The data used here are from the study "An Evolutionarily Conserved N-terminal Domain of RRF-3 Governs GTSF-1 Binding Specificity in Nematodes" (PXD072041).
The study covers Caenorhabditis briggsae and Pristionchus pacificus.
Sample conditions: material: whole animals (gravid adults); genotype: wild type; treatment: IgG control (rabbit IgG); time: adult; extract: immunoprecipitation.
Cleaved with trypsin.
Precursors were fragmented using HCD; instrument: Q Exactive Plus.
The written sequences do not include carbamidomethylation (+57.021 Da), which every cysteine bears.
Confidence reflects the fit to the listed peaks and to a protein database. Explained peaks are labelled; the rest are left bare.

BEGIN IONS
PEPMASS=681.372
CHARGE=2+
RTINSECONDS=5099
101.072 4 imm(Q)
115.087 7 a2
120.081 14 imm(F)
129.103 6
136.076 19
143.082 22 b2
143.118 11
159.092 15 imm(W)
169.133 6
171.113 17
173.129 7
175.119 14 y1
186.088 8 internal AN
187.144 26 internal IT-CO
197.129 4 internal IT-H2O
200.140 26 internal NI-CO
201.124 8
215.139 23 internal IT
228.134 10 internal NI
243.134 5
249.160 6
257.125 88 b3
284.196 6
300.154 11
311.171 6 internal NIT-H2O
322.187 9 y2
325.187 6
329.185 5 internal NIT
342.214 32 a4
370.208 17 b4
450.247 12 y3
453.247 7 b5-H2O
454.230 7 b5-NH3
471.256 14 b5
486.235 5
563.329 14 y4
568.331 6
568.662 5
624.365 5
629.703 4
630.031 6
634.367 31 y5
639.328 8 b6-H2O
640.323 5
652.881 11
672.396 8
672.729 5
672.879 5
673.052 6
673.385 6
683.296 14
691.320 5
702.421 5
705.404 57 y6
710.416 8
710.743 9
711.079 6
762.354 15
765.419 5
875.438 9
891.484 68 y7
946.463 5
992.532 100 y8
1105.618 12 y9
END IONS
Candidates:
1) AANITWAALQFR, probability 0.99
Formula: C63H96N18O16
Calculated monoisotopic mass: 1360.7252 Da
Matched intensity: 72%
Backbone bonds with an ion: 10 of 11
Taxon: Pristionchus pacificus